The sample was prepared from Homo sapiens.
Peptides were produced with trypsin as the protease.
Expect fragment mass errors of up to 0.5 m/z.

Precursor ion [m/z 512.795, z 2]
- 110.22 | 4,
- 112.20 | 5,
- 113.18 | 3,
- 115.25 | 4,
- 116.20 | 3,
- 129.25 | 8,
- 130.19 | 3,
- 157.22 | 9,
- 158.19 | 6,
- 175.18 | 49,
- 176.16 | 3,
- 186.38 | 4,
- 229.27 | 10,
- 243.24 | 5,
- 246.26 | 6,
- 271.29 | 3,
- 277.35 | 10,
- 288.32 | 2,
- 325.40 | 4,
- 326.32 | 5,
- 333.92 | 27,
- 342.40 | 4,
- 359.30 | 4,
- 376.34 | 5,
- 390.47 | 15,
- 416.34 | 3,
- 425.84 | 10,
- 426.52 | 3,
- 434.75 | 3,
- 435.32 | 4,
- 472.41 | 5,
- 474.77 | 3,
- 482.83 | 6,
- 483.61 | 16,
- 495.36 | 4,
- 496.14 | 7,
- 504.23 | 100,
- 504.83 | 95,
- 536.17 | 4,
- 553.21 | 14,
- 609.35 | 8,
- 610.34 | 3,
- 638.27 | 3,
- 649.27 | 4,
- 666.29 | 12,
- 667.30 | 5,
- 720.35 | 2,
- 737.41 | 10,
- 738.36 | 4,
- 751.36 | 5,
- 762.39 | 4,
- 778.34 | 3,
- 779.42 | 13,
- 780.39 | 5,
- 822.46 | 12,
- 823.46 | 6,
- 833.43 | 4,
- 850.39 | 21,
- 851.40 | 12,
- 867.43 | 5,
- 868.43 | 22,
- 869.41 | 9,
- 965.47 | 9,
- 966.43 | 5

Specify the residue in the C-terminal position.
That is arginine (R).

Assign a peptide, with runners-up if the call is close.
RMQHLIAR
Probability: 0.99
Other contenders: n/a

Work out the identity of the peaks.
175.18 y1; 246.26 y2; 359.30 y3; 472.41 y4; 609.35 y5; 737.41 y6; 868.43 y7; 434.75 y7++; 553.21 b4; 277.35 b4++; 666.29 b5; 333.92 b5++; 779.42 b6; 390.47 b6++; 850.39 b7; 425.84 b7++; 720.35 y6-NH3; 536.17 b4-NH3; 649.27 b5-NH3; 762.39 b6-NH3; 833.43 b7-NH3; 638.27 a5; 751.36 a6; 822.46 a7; 504.23 precursor-H2O++; 610.34 y5 M+1; 667.30 b5 M+1; 738.36 y6 M+1; 780.39 b6 M+1; 869.41 y7 M+1

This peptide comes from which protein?
Pyruvate kinase PKM (PKM, P14618), residues 376 to 383.

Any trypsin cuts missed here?
Missed cleavages: 1; C-terminal to R1.